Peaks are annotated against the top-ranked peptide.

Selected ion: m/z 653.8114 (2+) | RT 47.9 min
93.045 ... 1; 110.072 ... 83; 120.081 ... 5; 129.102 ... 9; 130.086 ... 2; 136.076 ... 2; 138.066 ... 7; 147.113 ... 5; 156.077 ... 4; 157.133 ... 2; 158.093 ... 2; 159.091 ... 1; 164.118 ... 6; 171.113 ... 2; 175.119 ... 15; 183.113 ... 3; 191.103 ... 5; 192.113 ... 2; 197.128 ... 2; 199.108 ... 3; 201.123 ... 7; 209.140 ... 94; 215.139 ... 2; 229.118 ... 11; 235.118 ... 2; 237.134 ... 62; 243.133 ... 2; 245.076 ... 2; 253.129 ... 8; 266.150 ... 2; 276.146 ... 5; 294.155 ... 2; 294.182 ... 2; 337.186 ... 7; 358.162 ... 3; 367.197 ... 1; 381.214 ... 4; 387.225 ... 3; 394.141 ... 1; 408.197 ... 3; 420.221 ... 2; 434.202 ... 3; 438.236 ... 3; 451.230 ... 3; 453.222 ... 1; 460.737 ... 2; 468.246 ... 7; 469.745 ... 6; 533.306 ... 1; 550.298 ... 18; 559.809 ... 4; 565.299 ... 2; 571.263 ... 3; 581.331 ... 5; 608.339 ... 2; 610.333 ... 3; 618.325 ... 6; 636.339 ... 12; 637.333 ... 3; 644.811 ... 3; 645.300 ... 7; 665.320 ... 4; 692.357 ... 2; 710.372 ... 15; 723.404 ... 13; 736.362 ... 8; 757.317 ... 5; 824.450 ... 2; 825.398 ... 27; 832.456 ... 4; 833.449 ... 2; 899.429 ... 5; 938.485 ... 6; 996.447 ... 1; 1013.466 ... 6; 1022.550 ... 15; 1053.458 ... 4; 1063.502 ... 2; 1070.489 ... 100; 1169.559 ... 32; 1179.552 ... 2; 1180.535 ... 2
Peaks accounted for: imm H at 110.07, imm F at 120.08, imm Y at 136.08, y1-NH3 at 158.09, y1 at 175.12, a2 at 209.14, b2 at 237.13, b3-H2O at 276.15, b3 at 294.16, b4 at 408.20, y3-NH3 at 434.20, y3 at 451.23, y4 at 550.30, b5 at 571.26, precursor-H2O^2 at 644.81, precursor-NH3^2 at 645.30, y5 at 665.32, y6 at 736.36, y7 at 899.43, y8-NH3 at 996.45, y8 at 1013.47, y9-NH3 at 1053.46, y9 at 1070.49, y10 at 1169.56
Candidates, best first:
1. HVGNYADVFER (prob. 0.99)
Modifications: none; Chemical formula: C58H83N17O18; Calculated mass: 1305.6102 Da; Precursor mass error: -1.5 ppm

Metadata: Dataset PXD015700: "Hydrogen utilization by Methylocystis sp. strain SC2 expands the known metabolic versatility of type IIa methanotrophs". Source species: Methylocystis hydrogenophila. The sample: strain: SC2; material: cells. Proteins were proteolysed with trypsin. Note that the instrument was Q Exactive.